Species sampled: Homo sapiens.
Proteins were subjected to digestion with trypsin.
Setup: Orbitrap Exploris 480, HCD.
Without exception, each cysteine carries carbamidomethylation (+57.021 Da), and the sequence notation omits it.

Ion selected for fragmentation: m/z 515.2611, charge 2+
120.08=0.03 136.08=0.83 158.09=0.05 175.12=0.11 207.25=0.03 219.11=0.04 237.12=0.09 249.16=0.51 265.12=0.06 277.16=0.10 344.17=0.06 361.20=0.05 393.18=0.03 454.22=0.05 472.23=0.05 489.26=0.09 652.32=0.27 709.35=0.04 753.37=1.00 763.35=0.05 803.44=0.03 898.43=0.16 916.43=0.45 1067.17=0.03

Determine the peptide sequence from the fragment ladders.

The uncharged mass of the precursor at m/z 515.2611 (2+) is 1028.508 Da.

y ladder, starting at 19.018 for water plus a proton, read from the C-terminus:
y1 175.12: +156.10 = R
y2 361.20: +186.08 = W
y3 489.26: +128.06 = Q
y4 652.32: +163.06 = Y
y5 753.37: +101.05 = T
y6 916.43: +163.06 = Y
MH+ exceeds the last y ion by 113.08, corresponding to L/I

The matched peptide is IYTYQWR, calculated mass 1028.508 Da. These steps cannot tell L from I.

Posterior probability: 99%
Ions assigned:
mz,ion
753.37,y5
136.08,immonium Y
249.16,a2
916.43,y6
652.32,y4
898.43,y6-H2O
175.12,y1
277.16,b2
237.12,int(YT-CO)
489.26,y3
265.12,int(YT)
344.17,y2-NH3
361.20,y2
158.09,y1-NH3
472.23,y3-NH3
393.18,int(TYQ)